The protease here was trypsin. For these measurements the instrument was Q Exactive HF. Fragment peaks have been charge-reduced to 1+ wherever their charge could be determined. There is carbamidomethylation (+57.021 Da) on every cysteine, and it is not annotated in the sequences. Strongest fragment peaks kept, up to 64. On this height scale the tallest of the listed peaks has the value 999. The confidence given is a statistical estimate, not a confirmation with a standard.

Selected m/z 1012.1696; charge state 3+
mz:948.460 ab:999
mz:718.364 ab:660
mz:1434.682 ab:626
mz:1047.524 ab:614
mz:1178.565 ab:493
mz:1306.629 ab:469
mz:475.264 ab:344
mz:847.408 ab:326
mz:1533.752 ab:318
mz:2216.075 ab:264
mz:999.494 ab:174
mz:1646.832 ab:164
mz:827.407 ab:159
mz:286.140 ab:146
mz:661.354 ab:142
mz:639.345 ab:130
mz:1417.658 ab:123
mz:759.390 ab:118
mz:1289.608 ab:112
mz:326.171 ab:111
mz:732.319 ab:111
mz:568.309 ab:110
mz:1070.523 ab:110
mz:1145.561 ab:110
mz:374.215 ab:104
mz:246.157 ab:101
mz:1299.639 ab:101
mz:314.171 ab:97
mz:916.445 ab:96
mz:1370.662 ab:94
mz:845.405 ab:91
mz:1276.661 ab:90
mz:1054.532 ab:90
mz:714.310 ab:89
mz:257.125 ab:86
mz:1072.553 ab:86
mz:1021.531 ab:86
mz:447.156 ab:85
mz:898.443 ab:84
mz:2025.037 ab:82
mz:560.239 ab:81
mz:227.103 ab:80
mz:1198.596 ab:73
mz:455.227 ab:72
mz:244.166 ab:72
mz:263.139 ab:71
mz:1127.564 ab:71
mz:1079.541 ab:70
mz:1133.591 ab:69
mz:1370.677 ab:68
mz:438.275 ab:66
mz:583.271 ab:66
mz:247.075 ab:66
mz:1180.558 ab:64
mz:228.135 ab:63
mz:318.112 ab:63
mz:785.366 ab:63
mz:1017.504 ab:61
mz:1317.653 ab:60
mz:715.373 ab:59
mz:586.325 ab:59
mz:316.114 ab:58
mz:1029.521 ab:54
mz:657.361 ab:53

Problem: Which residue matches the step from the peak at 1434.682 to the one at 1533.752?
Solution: The gap equals 99.070 and corresponds to valine (V), which has a residue mass of 99.068.

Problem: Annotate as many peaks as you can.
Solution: 228.135 is internal VQ | 246.157 is y2 | 247.075 is b2 | 257.125 is internal QQ | 314.171 is internal AEL | 316.114 is internal DAE | 318.112 is b3 | 374.215 is y3 | 447.156 is b4 | 475.264 is y4 | 560.239 is b5 | 714.310 is b7-H2O | 718.364 is y6 | 732.319 is b7 | 845.405 is b8 | 847.408 is y7 | 898.443 is b9-H2O | 916.445 is b9 | 948.460 is y8 | 1017.504 is b10 | 1029.521 is y9-H2O | 1047.524 is y9 | 1070.523 is b11-H2O | 1145.561 is b12 | 1178.565 is y10 | 1289.608 is y11-NH3 | 1299.639 is b14-H2O | 1306.629 is y11 | 1370.662 is b15-H2O | 1417.658 is y12-NH3 | 1434.682 is y12 | 1533.752 is y13 | 1646.832 is y14

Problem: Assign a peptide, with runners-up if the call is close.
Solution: MDAELTALATAGATALVQQMVTEGWTQAR
Assignment confidence: 99%